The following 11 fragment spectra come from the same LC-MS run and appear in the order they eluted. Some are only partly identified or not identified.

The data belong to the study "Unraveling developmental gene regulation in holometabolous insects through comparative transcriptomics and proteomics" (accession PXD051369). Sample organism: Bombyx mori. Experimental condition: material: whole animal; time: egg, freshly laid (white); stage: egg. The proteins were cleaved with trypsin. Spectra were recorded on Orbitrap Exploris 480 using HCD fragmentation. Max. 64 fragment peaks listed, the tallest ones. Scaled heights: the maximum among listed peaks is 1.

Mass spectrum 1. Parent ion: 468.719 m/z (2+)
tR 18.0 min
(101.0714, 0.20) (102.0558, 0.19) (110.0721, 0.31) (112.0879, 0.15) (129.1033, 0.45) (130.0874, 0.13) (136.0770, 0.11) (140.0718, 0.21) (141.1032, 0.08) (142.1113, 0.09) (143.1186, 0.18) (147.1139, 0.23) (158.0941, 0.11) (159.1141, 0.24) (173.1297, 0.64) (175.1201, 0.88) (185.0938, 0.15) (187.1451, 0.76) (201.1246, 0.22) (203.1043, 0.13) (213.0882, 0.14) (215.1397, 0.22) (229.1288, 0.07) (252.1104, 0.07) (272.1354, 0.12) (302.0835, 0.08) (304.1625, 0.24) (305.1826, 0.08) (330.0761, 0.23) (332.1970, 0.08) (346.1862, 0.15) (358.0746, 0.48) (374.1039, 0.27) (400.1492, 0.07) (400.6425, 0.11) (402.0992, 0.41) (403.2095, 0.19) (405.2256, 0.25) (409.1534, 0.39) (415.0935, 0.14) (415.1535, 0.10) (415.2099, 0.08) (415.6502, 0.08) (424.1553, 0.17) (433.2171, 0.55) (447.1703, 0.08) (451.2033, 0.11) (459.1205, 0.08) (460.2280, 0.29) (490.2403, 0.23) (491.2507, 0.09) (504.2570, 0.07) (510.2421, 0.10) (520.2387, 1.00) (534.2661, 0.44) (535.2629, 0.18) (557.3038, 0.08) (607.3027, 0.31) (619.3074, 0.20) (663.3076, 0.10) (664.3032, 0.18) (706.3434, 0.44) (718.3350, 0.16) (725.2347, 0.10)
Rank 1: ETSVSEER (confidence 98%)
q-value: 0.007; Neutral mass: 935.423 Da
Interpreted peaks:
175.1201 → y1
304.1625 → y2
520.2387 → y4
619.3074 → y5
706.3434 → y6
158.0941 → y1-17
252.1104 → y4-17^2+
213.0882 → b2-18
102.0558 → a1
203.1043 → a2
112.0879 → imm R-17

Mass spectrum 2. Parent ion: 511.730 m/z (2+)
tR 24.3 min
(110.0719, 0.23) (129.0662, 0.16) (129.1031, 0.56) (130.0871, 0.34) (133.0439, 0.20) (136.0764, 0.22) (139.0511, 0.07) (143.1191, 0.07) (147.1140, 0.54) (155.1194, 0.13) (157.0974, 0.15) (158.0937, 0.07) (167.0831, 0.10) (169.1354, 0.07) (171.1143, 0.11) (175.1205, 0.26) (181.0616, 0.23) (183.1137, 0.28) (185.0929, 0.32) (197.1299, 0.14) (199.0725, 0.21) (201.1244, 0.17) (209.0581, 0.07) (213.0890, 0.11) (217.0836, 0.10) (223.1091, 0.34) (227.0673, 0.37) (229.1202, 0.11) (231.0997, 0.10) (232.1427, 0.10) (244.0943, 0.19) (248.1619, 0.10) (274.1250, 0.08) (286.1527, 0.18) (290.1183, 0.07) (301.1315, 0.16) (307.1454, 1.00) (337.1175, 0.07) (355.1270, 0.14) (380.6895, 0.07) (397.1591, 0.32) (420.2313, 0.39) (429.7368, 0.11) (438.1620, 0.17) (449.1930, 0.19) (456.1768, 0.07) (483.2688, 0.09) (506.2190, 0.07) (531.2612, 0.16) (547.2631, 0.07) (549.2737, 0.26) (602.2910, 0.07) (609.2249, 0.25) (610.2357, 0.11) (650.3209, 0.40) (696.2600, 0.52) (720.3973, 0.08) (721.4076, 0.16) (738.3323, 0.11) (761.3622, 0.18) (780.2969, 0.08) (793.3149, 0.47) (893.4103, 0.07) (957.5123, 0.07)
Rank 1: EDQTEIC(cam)K (confidence 99%)
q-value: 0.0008; Protein's organism: Bombyx mori; Neutral mass: 1021.445 Da
Interpreted peaks:
147.1140 → y1
307.1454 → y2
420.2313 → y3
549.2737 → y4
650.3209 → y5
893.4103 → y7
129.1031 → y1-18
130.0871 → y1-17
290.1183 → y2-17
531.2612 → y4-18
761.3622 → y6-17
380.6895 → y6-18^2+
227.0673 → b2-18
355.1270 → b3-18
456.1768 → b4-18
217.0836 → a2
133.0439 → imm C(cam)

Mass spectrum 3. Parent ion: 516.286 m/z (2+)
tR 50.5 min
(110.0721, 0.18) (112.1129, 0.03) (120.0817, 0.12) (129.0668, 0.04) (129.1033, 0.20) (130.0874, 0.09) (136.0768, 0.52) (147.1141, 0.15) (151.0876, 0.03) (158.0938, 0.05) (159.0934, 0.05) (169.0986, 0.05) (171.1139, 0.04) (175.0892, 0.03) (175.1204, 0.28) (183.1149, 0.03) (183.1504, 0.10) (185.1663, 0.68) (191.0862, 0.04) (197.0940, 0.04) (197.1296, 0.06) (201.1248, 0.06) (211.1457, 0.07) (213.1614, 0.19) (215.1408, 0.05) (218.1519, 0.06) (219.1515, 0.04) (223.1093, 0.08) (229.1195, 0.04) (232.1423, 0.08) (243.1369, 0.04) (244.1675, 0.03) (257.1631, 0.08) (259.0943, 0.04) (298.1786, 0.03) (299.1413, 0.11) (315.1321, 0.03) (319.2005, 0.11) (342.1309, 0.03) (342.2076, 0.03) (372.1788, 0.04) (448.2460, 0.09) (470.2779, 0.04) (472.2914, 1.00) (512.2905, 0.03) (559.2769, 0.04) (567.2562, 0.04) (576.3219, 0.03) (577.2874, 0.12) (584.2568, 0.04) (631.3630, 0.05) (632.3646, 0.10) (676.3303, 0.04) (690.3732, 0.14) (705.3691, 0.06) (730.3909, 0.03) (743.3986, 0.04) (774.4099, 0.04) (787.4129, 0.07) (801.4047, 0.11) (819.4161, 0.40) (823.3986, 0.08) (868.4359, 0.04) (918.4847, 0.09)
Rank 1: LVEIEETAK (confidence 99%)
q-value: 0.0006; Protein's organism: Bombyx mori; Neutral mass: 1030.557 Da
Interpreted peaks:
147.1141 → y1
218.1519 → y2
319.2005 → y3
448.2460 → y4
577.2874 → y5
690.3732 → y6
819.4161 → y7
918.4847 → y8
213.1614 → b2
342.2076 → b3
129.1033 → y1-18
130.0874 → y1-17
201.1248 → y2-17
559.2769 → y5-18
801.4047 → y7-18
185.1663 → a2
372.1788 → internal-EIE

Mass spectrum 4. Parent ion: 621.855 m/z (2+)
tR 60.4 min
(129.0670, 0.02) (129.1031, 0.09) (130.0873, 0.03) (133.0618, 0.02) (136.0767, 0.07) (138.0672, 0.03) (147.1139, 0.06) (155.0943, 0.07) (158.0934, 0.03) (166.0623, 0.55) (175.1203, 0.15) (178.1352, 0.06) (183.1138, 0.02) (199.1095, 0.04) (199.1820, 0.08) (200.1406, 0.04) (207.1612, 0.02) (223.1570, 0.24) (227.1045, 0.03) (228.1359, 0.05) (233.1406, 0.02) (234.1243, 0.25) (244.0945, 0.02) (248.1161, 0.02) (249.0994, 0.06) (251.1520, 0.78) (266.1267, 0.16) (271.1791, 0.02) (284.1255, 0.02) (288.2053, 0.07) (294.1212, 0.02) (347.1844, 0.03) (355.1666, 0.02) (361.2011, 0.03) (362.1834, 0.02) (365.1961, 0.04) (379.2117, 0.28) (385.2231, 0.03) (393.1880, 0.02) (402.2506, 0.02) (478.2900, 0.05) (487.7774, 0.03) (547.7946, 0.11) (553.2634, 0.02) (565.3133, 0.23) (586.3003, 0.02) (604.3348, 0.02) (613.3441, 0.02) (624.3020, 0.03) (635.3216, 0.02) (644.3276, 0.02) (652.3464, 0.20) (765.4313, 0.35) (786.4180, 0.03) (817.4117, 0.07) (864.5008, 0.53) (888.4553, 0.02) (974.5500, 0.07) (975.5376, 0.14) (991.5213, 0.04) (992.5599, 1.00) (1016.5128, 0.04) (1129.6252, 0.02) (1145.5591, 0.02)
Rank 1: IHQVISYNLR (confidence 99%)
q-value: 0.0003; Neutral mass: 1241.695 Da
Interpreted peaks:
175.1203 → y1
288.2053 → y2
402.2506 → y3
565.3133 → y4
652.3464 → y5
765.4313 → y6
864.5008 → y7
992.5599 → y8
1129.6252 → y9
251.1520 → b2
379.2117 → b3
158.0934 → y1-17
271.1791 → y2-17
385.2231 → y3-17
635.3216 → y5-17
974.5500 → y8-18
975.5376 → y8-17
487.7774 → y8-18^2+
233.1406 → b2-18
361.2011 → b3-18
362.1834 → b3-17
223.1570 → a2
613.3441 → precursor-17^2+
200.1406 → internal-QV-28
228.1359 → internal-QV
266.1267 → internal-HQ
365.1961 → internal-HQV
136.0767 → imm Y

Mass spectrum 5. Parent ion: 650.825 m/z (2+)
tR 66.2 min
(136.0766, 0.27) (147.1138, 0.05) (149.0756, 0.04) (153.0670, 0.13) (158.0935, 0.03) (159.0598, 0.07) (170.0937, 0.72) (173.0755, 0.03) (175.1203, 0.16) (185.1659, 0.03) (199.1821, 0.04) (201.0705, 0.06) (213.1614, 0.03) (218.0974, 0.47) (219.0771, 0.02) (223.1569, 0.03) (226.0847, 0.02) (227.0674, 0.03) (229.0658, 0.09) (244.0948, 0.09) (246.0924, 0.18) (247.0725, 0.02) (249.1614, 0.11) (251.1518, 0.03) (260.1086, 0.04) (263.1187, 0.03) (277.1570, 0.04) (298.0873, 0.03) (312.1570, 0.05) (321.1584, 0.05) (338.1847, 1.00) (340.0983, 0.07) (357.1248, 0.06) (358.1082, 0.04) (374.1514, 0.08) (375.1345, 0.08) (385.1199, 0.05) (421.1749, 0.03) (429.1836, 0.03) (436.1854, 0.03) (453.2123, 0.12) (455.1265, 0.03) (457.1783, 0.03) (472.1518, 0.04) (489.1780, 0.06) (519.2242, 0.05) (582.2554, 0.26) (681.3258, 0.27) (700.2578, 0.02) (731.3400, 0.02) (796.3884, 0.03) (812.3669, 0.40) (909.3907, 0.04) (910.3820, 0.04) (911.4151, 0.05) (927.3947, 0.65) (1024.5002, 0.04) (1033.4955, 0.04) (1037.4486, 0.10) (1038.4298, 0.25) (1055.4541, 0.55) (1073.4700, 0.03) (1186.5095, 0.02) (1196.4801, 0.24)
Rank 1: LYIDGQYVDSK (confidence 55%) or RNQRYEDYR via the M+1 peak (confidence 5%)
The evidence is split between these peptides.
Neutral mass: 1299.635 Da
Interpreted peaks (best match):
147.1138 → y1
796.3884 → y7
911.4151 → y8
1024.5002 → y9
277.1570 → b2
249.1614 → a2
136.0766 → imm Y

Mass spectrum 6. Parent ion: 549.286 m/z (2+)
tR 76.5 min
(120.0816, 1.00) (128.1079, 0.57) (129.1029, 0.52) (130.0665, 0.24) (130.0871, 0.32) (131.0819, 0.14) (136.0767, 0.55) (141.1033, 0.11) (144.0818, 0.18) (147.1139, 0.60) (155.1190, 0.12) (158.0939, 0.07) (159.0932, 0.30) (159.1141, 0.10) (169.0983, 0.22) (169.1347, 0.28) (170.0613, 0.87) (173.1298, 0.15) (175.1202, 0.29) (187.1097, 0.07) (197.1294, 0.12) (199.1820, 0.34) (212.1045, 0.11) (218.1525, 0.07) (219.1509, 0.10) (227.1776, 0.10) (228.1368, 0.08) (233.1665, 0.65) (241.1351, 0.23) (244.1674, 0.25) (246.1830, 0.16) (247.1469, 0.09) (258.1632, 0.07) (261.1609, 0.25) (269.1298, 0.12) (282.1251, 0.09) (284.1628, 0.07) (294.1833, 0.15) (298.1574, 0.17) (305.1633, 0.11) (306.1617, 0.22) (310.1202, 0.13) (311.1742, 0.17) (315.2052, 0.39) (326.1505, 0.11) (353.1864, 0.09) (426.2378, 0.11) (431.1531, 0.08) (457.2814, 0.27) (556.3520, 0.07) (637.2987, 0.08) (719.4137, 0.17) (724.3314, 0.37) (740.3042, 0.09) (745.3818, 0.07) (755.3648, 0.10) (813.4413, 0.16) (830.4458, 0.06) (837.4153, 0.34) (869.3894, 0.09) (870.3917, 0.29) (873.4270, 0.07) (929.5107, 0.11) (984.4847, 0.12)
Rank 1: LFISNNDFK (confidence 99%)
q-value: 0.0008; Protein's organism: Bombyx mori; Neutral mass: 1096.557 Da
Interpreted peaks:
147.1139 → y1
294.1833 → y2
637.2987 → y5
724.3314 → y6
837.4153 → y7
984.4847 → y8
261.1609 → b2
129.1029 → y1-18
130.0871 → y1-17
233.1665 → a2
431.1531 → internal-SNND
120.0816 → imm F

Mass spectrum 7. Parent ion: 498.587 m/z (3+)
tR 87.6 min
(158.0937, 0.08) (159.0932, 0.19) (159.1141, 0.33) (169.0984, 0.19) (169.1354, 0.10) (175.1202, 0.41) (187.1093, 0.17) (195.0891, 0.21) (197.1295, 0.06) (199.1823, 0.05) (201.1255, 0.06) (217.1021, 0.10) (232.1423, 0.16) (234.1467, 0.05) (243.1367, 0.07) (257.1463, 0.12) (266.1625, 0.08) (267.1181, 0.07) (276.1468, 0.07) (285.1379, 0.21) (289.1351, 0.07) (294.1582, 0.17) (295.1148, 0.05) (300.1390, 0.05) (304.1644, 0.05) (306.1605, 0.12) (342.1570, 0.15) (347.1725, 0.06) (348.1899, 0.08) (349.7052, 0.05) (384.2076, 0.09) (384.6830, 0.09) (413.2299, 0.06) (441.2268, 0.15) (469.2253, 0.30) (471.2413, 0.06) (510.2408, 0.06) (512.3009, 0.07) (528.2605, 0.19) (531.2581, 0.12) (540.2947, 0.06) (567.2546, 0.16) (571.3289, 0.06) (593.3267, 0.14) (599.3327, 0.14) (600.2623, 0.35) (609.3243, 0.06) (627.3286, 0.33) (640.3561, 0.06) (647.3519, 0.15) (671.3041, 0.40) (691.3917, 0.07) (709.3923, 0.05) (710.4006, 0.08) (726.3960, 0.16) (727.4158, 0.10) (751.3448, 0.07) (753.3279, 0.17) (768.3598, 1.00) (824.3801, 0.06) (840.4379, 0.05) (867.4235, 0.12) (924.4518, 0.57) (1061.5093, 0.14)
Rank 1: VSVFHGVPAMYMR (confidence 99%)
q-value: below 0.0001; Neutral mass: 1492.739 Da
Interpreted peaks:
175.1202 → y1
306.1605 → y2
469.2253 → y3
600.2623 → y4
671.3041 → y5
768.3598 → y6
384.6830 → y6^2+
867.4235 → y7
924.4518 → y8
1061.5093 → y9
531.2581 → y9^2+
187.1093 → b2
627.3286 → b6
726.3960 → b7
158.0937 → y1-17
289.1351 → y2-17
169.0984 → b2-18
609.3243 → b6-18
159.1141 → a2
599.3327 → a6
169.1354 → internal-VP-28
195.0891 → internal-HG
197.1295 → internal-VP
267.1181 → internal-MY-28
285.1379 → internal-FH
294.1582 → internal-HGV
295.1148 → internal-MY
300.1390 → internal-PAM
342.1570 → internal-FHG
384.2076 → internal-VFH
441.2268 → internal-VFHG
471.2413 → internal-SVFH

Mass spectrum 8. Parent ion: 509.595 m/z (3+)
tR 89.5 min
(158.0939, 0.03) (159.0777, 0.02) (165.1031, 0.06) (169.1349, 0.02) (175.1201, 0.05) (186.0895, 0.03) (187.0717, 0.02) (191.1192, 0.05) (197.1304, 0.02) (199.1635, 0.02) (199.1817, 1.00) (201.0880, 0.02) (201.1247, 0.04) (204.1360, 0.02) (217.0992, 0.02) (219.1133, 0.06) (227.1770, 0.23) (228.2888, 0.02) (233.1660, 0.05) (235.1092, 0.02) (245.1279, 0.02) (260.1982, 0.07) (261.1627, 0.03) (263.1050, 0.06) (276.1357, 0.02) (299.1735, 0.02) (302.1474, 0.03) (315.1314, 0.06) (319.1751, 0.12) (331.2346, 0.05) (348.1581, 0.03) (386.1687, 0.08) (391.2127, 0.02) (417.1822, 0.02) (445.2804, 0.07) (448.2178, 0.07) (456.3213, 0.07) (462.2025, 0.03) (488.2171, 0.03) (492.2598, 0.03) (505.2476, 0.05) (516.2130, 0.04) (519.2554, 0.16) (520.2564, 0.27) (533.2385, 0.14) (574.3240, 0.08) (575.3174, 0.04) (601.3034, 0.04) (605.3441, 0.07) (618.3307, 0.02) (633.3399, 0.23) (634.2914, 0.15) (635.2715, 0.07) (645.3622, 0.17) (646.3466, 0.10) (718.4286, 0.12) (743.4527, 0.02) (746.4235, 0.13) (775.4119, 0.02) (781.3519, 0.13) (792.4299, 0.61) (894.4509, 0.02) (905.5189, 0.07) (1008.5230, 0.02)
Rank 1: RSFELLFDAEGSR (confidence 99%)
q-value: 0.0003; Neutral mass: 1525.763 Da
Interpreted peaks:
175.1201 → y1
319.1751 → y3
448.2178 → y4
519.2554 → y5
781.3519 → y7
391.2127 → b3
520.2564 → b4
633.3399 → b5
746.4235 → b6
1008.5230 → b8
158.0939 → y1-17
245.1279 → y2-17
302.1474 → y3-17
492.2598 → a4
605.3441 → a5
718.4286 → a6
Apparently also in the isolation window: LIFAENAIK (2+), giving b2 227.1770, y2 260.1982, y3 331.2346, y4 445.2804, b5 574.3240, y6 645.3622, y7 792.4299, y8 905.5189

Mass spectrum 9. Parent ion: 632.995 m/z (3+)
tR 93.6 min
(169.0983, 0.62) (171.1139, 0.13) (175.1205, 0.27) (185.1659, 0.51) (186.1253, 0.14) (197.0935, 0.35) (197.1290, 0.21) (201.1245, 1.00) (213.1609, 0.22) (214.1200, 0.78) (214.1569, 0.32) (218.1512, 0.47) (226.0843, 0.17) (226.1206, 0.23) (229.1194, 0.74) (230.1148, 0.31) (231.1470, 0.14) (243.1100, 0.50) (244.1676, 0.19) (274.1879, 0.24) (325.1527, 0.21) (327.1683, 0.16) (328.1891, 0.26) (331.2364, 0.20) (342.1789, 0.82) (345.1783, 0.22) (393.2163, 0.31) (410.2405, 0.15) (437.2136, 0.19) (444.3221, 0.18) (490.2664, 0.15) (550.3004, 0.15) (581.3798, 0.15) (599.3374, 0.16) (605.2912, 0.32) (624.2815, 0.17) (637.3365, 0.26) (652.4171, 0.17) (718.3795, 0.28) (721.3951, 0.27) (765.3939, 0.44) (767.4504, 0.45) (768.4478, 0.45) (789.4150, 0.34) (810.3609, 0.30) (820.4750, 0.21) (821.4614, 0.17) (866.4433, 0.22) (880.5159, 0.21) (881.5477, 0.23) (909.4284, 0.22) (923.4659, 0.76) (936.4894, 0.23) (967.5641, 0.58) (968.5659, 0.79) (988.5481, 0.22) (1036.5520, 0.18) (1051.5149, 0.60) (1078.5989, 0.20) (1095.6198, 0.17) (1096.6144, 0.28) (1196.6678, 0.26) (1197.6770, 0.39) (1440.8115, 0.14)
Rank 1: DLSHGGGWVPAVTYVNPK (confidence 90%)
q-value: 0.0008; Neutral mass: 1895.963 Da
Interpreted peaks:
244.1676 → y2
721.3951 → y6
988.5481 → y9
229.1194 → b2
624.2815 → b7
810.3609 → b8
909.4284 → b9
201.1245 → a2

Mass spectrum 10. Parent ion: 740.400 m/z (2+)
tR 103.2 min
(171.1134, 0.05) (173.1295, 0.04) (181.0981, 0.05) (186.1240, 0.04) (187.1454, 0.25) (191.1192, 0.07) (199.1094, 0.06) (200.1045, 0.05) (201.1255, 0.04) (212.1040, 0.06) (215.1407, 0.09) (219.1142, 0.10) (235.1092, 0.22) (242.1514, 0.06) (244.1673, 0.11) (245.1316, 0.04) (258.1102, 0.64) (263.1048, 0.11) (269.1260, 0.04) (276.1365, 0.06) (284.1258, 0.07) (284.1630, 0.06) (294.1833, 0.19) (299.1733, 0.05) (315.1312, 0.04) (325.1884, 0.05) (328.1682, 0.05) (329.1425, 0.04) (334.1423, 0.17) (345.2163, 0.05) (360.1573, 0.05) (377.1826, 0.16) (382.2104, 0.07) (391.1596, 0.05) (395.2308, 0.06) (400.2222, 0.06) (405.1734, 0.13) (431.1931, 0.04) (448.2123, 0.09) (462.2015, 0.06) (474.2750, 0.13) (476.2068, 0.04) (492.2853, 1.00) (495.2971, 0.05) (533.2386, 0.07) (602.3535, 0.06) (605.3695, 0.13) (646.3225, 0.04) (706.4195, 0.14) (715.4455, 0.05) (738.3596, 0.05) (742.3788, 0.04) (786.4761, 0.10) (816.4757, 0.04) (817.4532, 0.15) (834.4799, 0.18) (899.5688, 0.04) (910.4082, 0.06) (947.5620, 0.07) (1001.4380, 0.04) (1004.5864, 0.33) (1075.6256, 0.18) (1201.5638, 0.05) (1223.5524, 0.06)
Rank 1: AADFAGIQTLPTFK (confidence 99%)
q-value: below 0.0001; Neutral mass: 1478.785 Da
Interpreted peaks:
294.1833 → y2
395.2308 → y3
492.2853 → y4
605.3695 → y5
706.4195 → y6
834.4799 → y7
947.5620 → y8
1004.5864 → y9
1075.6256 → y10
258.1102 → b3
533.2386 → b6
646.3225 → b7
474.2750 → y4-18
816.4757 → y7-18
817.4532 → y7-17
171.1134 → internal-GI
181.0981 → internal-PT-18
187.1454 → internal-TL-28
191.1192 → internal-FA-28
199.1094 → internal-PT
215.1407 → internal-TL
219.1142 → internal-FA
235.1092 → internal-DF-28
242.1514 → internal-IQ
263.1048 → internal-DF
276.1365 → internal-FAG
299.1733 → internal-GIQ
334.1423 → internal-ADF
400.2222 → internal-GIQT

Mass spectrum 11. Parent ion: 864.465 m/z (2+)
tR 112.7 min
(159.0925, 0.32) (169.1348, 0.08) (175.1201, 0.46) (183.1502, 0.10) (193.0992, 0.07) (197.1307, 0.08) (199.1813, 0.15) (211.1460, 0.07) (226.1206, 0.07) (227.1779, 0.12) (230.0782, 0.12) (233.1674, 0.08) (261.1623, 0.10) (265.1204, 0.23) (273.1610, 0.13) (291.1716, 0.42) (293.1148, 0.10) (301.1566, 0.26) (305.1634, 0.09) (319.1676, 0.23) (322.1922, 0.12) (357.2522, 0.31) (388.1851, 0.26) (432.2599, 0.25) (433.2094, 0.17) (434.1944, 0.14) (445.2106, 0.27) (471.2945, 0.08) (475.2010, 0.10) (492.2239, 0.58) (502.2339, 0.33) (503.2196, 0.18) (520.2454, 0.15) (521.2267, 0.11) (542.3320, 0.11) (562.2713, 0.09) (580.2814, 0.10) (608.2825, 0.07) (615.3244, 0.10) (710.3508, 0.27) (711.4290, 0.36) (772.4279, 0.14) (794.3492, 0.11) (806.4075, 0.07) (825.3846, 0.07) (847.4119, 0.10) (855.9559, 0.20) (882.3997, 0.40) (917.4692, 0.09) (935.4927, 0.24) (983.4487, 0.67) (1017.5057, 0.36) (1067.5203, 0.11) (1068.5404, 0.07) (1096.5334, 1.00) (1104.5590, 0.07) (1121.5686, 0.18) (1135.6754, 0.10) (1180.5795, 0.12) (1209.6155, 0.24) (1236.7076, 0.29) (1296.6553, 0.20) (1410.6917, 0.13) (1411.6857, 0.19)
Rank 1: RGYDTPVLDYLIFR (confidence 90%)
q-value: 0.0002; Neutral mass: 1726.915 Da
Interpreted peaks:
175.1201 → y1
322.1922 → y2
711.4290 → y5
1135.6754 → y9
1236.7076 → y10
492.2239 → b4
1017.5057 → b9
1180.5795 → b10
305.1634 → y2-17
475.2010 → b4-17
855.9559 → precursor-17^2+